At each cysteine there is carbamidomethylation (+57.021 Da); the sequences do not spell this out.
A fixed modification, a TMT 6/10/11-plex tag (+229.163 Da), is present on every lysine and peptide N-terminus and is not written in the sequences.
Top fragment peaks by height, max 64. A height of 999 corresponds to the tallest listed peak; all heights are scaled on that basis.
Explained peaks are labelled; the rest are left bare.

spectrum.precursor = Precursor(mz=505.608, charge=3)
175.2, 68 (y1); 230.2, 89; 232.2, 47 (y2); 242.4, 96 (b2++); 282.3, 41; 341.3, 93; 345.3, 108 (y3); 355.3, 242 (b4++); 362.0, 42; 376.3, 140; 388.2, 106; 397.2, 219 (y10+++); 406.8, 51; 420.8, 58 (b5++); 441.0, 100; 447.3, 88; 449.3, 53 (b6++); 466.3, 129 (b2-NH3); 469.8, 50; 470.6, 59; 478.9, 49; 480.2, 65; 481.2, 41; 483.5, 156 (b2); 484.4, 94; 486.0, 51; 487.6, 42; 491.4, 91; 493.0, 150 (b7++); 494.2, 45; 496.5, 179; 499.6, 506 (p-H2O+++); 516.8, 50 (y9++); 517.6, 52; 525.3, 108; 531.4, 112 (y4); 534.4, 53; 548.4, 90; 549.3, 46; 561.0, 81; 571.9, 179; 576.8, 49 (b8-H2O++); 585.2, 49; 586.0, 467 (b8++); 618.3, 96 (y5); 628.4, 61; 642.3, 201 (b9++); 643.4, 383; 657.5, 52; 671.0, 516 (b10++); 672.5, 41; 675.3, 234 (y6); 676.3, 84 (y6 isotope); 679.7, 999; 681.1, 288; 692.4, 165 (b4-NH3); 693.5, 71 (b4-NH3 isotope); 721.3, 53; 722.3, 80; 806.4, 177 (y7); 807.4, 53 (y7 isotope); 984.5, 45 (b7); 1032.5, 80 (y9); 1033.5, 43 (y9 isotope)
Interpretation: PRPEMGSWLGR
Certainty: 99%
Elemental formula: C64[13C]4H108N19[15N]O17S
Calculated mass: 1513.8027 Da
Cleavages seen: 9 of 10
From protein: Uncharacterized protein KIAA1671 (KIAA1671, Q9BY89)
Position in protein: 650-660
Precursor neutral mass: 1513.802 Da
Stretches of unproven order: P3-E4

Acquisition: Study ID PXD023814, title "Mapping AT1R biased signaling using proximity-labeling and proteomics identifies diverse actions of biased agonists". Source species: Homo sapiens. Sample conditions: material: cells (streptavidin-enriched proximity-labeled proteins); genotype: doxycycline-inducible AT1R-APEX overexpression; extract: biotin-streptavidin enrichment; method: TMT multiplexed labeling, Orbitrap. Protease: trypsin. The peptide ions were fragmented by CID. MS2 resolution: low (0.5 m/z tolerance).